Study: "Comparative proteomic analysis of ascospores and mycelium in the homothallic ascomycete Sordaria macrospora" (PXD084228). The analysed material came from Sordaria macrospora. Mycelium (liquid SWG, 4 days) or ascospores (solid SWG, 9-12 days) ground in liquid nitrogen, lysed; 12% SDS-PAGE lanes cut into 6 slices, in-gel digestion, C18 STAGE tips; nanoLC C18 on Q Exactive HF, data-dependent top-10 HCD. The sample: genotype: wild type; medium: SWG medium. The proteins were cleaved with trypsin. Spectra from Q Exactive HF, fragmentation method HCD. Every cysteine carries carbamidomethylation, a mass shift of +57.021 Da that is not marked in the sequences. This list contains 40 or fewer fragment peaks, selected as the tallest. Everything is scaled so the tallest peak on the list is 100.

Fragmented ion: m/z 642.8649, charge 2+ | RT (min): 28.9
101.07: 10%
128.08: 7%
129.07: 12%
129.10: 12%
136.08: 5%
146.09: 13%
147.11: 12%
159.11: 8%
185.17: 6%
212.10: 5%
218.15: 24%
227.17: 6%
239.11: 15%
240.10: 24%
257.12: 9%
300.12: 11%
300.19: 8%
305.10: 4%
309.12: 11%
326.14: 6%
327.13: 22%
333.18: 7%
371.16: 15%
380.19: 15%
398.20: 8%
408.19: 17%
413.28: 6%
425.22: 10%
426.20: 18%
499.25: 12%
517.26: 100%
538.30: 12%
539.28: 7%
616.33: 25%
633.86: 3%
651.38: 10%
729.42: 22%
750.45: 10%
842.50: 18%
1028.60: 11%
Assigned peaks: 101.07 is a1; 129.10 is y1-18; 147.11 is y1; 218.15 is y2; 227.17 is internal-II; 239.11 is b2-18; 240.10 is b2-17; 257.12 is b2; 300.12 is internal-PSD; 300.19 is internal-SVI; 326.14 is b3-18; 327.13 is b3-17; 333.18 is y3; 371.16 is internal-PSDA; 413.28 is internal-SVII; 425.22 is b4-18; 426.20 is b4-17; 499.25 is y5-18; 517.26 is y5; 538.30 is b5-18; 539.28 is b5-17; 616.33 is y6; 633.86 is precursor-18^2; 651.38 is b6-18; 729.42 is y7; 750.45 is b7-18; 842.50 is y8; 1028.60 is y10
Match: QQSVIIVPSDAK [very high, 99%]
Molecular formula: C56H97N15O19
Precursor error: +5.2 ppm
Cleavages seen: 8 of 11
Source protein: Uncharacterized protein (SMACR_07559, A0A8S8ZYA4)
Organism: Sordaria macrospora
Neutral mass: 1283.715 Da